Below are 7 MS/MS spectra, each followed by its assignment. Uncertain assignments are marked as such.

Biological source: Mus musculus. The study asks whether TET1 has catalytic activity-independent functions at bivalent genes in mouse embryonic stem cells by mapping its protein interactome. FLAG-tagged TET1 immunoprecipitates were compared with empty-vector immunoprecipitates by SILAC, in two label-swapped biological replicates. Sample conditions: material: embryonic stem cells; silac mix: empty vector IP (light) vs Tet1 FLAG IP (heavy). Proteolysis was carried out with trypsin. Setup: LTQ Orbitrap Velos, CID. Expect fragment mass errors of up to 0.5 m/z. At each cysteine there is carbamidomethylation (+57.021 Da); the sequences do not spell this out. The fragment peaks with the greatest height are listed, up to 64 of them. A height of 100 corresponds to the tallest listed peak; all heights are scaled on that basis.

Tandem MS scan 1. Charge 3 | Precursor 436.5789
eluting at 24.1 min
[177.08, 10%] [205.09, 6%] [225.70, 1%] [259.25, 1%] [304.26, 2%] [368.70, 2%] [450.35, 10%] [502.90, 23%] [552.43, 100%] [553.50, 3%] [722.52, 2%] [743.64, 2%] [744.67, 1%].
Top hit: GFVEFAAK(+8.01)PPAR(+10.01) [good]
PTMs: a heavy SILAC label on K8 and a heavy SILAC label on R12
Protein match: Paraspeckle component 1 (Pspc1, Q8R326)
Species: Mus musculus
Matched peaks: 177.08 (a2 or y3++), 205.09 (b2), 304.26 (b3), 450.35 (y4), 502.90 (y9++), 552.43 (y10++), 722.52 (b7)

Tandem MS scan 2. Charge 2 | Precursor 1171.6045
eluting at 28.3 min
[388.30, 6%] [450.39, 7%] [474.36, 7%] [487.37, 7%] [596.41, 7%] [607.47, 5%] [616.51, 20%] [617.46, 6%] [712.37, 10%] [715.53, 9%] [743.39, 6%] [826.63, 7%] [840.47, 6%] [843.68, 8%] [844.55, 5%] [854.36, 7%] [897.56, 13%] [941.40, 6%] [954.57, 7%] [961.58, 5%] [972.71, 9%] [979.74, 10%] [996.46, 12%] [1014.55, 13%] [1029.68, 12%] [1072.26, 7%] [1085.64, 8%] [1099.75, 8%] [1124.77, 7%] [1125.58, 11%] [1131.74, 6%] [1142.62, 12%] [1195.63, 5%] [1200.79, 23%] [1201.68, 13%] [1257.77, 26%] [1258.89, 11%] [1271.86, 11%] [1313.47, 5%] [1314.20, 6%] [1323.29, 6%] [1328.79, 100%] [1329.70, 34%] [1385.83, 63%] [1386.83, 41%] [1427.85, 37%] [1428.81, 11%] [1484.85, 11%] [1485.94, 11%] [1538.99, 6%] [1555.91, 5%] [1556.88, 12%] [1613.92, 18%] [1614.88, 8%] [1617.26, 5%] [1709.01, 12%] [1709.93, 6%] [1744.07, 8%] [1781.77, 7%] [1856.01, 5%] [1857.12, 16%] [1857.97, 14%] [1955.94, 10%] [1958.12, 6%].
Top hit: no confident match

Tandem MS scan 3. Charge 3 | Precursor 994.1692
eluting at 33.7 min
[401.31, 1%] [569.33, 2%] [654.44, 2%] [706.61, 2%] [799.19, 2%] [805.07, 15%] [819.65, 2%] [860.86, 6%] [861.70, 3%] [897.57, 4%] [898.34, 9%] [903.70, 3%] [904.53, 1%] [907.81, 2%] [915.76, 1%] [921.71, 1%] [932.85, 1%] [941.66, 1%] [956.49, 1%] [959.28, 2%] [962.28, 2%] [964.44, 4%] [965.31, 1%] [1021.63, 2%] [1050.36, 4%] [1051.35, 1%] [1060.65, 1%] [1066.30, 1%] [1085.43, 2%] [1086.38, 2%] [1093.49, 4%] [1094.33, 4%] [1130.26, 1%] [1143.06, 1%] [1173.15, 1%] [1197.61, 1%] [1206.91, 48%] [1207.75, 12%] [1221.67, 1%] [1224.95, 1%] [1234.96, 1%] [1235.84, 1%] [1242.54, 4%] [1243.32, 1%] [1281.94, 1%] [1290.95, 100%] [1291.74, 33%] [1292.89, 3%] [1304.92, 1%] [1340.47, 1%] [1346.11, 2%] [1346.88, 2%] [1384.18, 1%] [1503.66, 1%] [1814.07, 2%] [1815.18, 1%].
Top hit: NSAQPAPESGDLPTIEEALQIIHSAEPR(+10.01) [good]
PTMs: a heavy SILAC label on R28
Protein match: Calmodulin-regulated spectrin-associated protein 3 (Camsap3, Q80VC9)
Species: Mus musculus
Matched peaks: 903.70 (y25+++), 907.81 (y16++), 964.44 (y17++), 1050.36 (y19++), 1093.49 (y20++), 1206.91 (y22++ or b23++), 1242.54 (y23++), 1290.95 (y24++)

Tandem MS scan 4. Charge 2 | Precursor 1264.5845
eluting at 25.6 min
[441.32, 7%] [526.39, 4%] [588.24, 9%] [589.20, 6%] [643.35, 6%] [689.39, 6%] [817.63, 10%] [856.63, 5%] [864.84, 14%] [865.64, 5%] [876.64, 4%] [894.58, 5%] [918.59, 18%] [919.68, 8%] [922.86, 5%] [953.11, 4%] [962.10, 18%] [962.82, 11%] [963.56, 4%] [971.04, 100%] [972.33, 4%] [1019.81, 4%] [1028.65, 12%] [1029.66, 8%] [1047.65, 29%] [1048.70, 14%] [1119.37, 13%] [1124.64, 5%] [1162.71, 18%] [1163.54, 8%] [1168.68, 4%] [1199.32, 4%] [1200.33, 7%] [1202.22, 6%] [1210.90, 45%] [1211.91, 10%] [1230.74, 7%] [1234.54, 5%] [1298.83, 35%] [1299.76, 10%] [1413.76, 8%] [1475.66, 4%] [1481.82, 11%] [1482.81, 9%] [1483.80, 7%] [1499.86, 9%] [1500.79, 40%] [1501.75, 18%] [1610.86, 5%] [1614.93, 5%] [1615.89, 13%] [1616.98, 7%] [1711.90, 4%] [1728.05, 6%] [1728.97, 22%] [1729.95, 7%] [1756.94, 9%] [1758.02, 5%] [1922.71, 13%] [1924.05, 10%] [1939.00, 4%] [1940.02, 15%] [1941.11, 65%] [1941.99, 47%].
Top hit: LCQADPDLDSDK(+8.01)DETGAYLIDR(+10.01) [firm]
PTMs: a heavy SILAC label on K12 and a heavy SILAC label on R22
Protein match: BTB/POZ domain-containing protein KCTD5 (Kctd5, Q8VC57)
Species: Mus musculus
Matched peaks: 526.39 (y4), 588.24 (b5), 689.39 (y5), 817.63 (y7), 918.59 (y8), 919.68 (y8 13C), 922.86 (y16++), 962.10 (y17-H2O++), 971.04 (y17++), 1028.65 (b9 or y18++), 1047.65 (y9), 1048.70 (y9 13C), 1119.37 (y20-H2O++), 1162.71 (y10), 1163.54 (y10 13C), 1199.32 (y21-H2O++), 1230.74 (b11), 1298.83 (y11), 1299.76 (y11 13C), 1413.76 (y12), 1481.82 (b13), 1482.81 (b13 13C), 1500.79 (y13), 1501.75 (y13 13C), 1610.86 (b14), 1615.89 (y14), 1616.98 (y14 13C), 1711.90 (b15), 1728.97 (y15), 1729.95 (y15 13C), 1924.05 (y17-NH3), 1941.11 (y17), 1941.99 (y17 13C)

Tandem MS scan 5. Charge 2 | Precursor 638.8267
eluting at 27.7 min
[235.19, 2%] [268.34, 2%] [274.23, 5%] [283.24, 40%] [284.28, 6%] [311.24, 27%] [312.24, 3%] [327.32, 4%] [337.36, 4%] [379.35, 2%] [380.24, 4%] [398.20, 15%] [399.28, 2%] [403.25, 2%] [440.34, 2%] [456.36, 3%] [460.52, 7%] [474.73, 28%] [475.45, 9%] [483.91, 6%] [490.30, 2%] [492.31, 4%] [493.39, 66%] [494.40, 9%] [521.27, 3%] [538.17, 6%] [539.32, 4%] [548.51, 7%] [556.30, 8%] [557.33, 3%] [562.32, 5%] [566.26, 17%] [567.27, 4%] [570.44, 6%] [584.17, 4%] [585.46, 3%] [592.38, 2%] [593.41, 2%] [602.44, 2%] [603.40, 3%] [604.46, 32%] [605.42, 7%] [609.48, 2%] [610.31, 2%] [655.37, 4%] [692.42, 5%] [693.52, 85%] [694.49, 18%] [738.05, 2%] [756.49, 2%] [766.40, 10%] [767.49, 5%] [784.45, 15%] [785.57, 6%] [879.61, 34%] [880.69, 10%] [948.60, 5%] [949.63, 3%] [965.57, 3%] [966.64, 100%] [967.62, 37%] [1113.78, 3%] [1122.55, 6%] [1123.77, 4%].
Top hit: YFSWAEPQLK(+8.01) [firm]
PTMs: a heavy SILAC label on K10
Protein match: Proline and serine-rich protein 1 (Proser1, Q5PRE5)
Species: Mus musculus
Matched peaks: 268.34 (y2), 283.24 (a2), 311.24 (b2), 379.35 (y3-NH3), 380.24 (b3-H2O), 398.20 (b3), 399.28 (b3 13C), 440.34 (y7++), 475.45 (y4-H2O), 483.91 (y8++), 493.39 (y4), 494.40 (y4 13C), 556.30 (a4), 566.26 (b4-H2O), 567.27 (b4-H2O 13C), 655.37 (b5), 693.52 (y6), 694.49 (y6 13C), 766.40 (b6-H2O), 767.49 (b6-H2O 13C), 784.45 (b6), 785.57 (b6 13C), 879.61 (y7), 880.69 (y7 13C), 948.60 (y8-H2O), 966.64 (y8), 967.62 (y8 13C), 1113.78 (y9), 1122.55 (b9)

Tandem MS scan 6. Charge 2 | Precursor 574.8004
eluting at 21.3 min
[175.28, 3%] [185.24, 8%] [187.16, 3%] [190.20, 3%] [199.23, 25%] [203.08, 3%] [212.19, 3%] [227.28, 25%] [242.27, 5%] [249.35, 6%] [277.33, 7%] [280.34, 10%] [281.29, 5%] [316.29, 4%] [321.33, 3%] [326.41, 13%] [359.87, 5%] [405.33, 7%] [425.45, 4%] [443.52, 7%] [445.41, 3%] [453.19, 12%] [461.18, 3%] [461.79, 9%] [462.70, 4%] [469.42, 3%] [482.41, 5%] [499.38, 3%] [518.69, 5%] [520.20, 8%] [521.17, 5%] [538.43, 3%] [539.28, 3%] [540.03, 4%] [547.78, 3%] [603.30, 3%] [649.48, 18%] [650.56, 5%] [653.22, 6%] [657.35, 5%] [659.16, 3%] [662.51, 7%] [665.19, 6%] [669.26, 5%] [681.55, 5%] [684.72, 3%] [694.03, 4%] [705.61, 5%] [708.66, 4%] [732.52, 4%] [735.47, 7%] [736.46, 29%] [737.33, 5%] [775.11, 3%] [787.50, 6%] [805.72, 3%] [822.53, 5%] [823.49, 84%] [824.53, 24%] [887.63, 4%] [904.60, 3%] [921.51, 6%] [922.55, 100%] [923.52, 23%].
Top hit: LLVSSEDYGR(+10.01) [firm]
PTMs: a heavy SILAC label on R10
Protein match: Spectrin alpha chain, non-erythrocytic 1 (Sptan1, P16546)
Species: Mus musculus
Matched peaks: 185.24 (y1), 199.23 (a2), 227.28 (b2), 242.27 (y2), 326.41 (b3), 405.33 (y3), 461.79 (y8++), 482.41 (b5-H2O), 649.48 (y5), 650.56 (y5 13C), 736.46 (y6), 737.33 (y6 13C), 823.49 (y7), 824.53 (y7 13C), 904.60 (y8-H2O), 922.55 (y8), 923.52 (y8 13C)

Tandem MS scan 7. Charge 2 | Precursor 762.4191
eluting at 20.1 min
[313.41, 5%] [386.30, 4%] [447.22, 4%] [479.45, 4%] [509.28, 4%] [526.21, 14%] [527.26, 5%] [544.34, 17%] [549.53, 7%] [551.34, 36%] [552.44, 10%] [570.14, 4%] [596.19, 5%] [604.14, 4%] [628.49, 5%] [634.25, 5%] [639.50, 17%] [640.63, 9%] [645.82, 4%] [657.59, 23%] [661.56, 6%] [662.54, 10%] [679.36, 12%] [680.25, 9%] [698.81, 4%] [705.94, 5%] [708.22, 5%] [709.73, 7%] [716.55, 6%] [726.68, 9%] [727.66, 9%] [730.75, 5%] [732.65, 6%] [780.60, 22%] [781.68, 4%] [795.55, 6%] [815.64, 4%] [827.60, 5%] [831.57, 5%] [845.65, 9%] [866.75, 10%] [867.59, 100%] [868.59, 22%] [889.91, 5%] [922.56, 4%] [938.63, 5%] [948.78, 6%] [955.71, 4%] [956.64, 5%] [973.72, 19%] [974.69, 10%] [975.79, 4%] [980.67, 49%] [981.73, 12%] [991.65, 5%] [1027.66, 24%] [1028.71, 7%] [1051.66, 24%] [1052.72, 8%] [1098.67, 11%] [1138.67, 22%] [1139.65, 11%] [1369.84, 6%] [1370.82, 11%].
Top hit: LSGQSAISTQPEAVK(+8.01) [firm]
PTMs: a heavy SILAC label on K15
Protein match: Microtubule-actin cross-linking factor 1, isoforms 1/2/3/4 (Macf1, Q9QXZ0)
Species: Mus musculus
Matched peaks: 386.30 (b4), 526.21 (b6-H2O or y10++), 544.34 (b6), 551.34 (y5), 552.44 (y5 13C), 570.14 (y11++), 639.50 (b7-H2O), 640.63 (b7-H2O 13C), 657.59 (b7), 661.56 (y6-H2O), 662.54 (y13++ or y6-NH3), 679.36 (y6), 705.94 (y14++), 716.55 (a8), 780.60 (y7), 781.68 (y7 13C), 827.60 (b9-H2O), 845.65 (b9), 867.59 (y8), 868.59 (y8 13C), 955.71 (b10-H2O), 956.64 (b10-NH3), 973.72 (b10), 974.69 (b10 13C), 980.67 (y9), 981.73 (y9 13C), 1051.66 (y10), 1138.67 (y11), 1139.65 (y11 13C), 1369.84 (b14)